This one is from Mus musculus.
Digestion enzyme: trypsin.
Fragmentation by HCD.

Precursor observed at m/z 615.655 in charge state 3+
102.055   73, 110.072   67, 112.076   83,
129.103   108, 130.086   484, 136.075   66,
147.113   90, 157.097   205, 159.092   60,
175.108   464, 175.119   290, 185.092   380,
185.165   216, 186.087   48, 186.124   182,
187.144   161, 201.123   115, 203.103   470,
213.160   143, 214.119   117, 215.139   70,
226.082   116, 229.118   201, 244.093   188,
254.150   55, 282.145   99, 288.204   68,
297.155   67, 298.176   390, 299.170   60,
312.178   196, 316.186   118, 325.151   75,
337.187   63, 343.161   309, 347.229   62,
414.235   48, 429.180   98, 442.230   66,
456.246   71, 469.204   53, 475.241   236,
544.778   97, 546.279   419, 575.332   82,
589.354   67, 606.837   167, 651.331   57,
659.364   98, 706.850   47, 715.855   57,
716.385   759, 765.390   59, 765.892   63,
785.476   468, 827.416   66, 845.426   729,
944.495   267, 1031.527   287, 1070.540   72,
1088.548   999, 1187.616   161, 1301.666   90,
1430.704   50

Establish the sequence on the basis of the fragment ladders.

The uncharged mass of the precursor at m/z 615.655 (3+) is 1843.943 Da.

y ladder from the C-terminus, baseline water + proton = 19.018:
y1 175.119: +156.101 = R
y2 312.178: +137.059 = H
y3 475.241: +163.063 = Y
y4 546.279: +71.038 = A
y5 659.364: +113.085 = L/I
y6 716.385: +57.021 = G
y7 845.426: +129.041 = E
y8 944.495: +99.069 = V
y9 1031.527: +87.032 = S
y10 1088.548: +57.021 = G
y11 1187.616: +99.068 = V
y12 1301.666: +114.050 = N
y13 1430.704: +129.038 = E
The gap from the last y ion to the whole peptide (MH+) is 414.25, which corresponds to an open gap

b ions in order from the N-terminus, measured from a proton (1.007):
b2 203.103: +202.096 = a gap (could be A + M, or T + T, in either order)
b3 316.186: +113.083 = L/I

The complement of y 1430.704 lies 99.07 from b 316.186: V

These steps get as far as (202.096 Da)LVENVGSVEGLAYHR, leaving the gaps open. L stands for leucine or isoleucine, which have the same mass.

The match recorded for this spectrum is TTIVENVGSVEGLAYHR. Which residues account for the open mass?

202.096 Da is TT, whose residues add up to 202.095.
The whole peptide comes to 1843.943 Da, against 1843.943 measured.

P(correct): 0.99
Ions assigned:
- 1088.55: y10
- 716.39: y6
- 845.43: y7
- 203.10: b2
- 175.11: a2
- 546.28: y4
- 298.18: b3-H2O
- 185.09: b2-H2O
- 343.16: internal VEN
- 175.12: y1
- 1031.53: y9
- 944.50: y8
- 475.24: y3
- 185.17: internal IV-CO
- 157.10: internal VG
- 229.12: internal VE
- 312.18: y2
- 244.09: internal EN
- 186.12: internal NV-CO
- 187.14: internal TI-CO
- 1187.62: y11
- 213.16: internal IV
- 316.19: b3
- 214.12: internal NV
- 226.08: internal EN-H2O
- 201.12: internal VE-CO
- 129.10: internal VG-CO
- 659.36: y5
- 544.78: y10²⁺
- 1301.67: y12
- 325.15: internal VEN-H2O
- 102.06: imm E
- 1070.54: y10-H2O
- 456.25: internal IVEN
- 215.14: internal TI
- 110.07: imm H
- 442.23: internal VENV
- 136.08: imm Y
- 827.42: y7-H2O
- 765.89: y14²⁺ M+1
- 765.39: y14²⁺
- 651.33: y12²⁺
- 715.86: y13²⁺
- 1430.70: y13
- 706.85: y13-H2O²⁺